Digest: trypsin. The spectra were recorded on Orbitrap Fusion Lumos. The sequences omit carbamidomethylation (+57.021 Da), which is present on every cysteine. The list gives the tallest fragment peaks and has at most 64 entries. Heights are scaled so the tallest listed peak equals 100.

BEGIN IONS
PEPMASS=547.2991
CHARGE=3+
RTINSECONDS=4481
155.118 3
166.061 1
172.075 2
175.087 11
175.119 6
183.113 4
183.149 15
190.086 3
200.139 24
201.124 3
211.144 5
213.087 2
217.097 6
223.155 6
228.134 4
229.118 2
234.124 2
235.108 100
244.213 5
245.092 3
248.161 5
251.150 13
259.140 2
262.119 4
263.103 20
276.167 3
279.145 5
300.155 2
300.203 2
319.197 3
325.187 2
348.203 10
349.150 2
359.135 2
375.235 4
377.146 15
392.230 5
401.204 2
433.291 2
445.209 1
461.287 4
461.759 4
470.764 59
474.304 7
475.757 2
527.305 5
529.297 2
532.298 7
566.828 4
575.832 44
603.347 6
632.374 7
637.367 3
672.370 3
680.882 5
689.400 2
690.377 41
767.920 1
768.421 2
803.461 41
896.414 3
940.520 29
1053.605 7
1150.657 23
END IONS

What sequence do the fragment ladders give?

A neutral mass of 1638.875 Da follows from the precursor at m/z 547.2991 with charge 3+.

Start at 19.018 (water plus a proton) and follow the y series from the C-terminus:
y1 175.119: +156.101 = R
y2 276.167: +101.048 = T
y3 375.235: +99.068 = V
y4 474.304: +99.069 = V
y5 603.347: +129.043 = E
y6 690.377: +87.030 = S
y7 803.461: +113.084 = L/I
y8 940.520: +137.059 = H
y9 1053.605: +113.085 = L/I
y10 1150.657: +97.052 = P
Beyond the last y ion, up to the whole peptide (MH+): 489.23 = a gap of unknown composition

Beginning at a proton (1.007), read the b ions from the N-terminus:
b2 263.103: +262.096 = a gap that may be D + F, or M + M (this step gives no order)
b3 377.146: +114.043 = N

Across the two ladders, b 377.146 to the complement of y 1150.657: 113.09 = L/I

Partial sequence: [262.096 Da]NLPLHLSEVVTR. Each L may be isoleucine.

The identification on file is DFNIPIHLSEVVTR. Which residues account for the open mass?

262.096 Da is DF, whose residues add up to 262.095.
The peptide's calculated mass is 1638.873 Da.

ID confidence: 0.99
Annotation:
mz,ion
175.119,y1
183.113,int(LS-H2O)
183.149,int(IP-CO)
200.139,int(NI-CO)
201.124,int(LS)
211.144,int(IP)
223.155,int(IH-CO)
228.134,int(NI)
229.118,int(EV)
234.124,int(FN-CO)
235.108,a2
245.092,b2-H2O
251.150,int(IH)
259.140,y2-NH3
262.119,int(FN)
263.103,b2
276.167,y2
325.187,int(NIP)
348.203,int(PIH)
349.150,a3
359.135,b3-H2O
375.235,y3
377.146,b3
461.287,int(IPIH)
461.759,y8-H2O++
470.764,y8++
474.304,y4
475.757,b8++
527.305,y9++
566.828,y10-H2O++
575.832,y10++
603.347,y5
632.374,y11++
672.370,y6-H2O
680.882,y12-NH3++
689.400,y12++
690.377,y6
803.461,y7
940.520,y8
1053.605,y9
1150.657,y10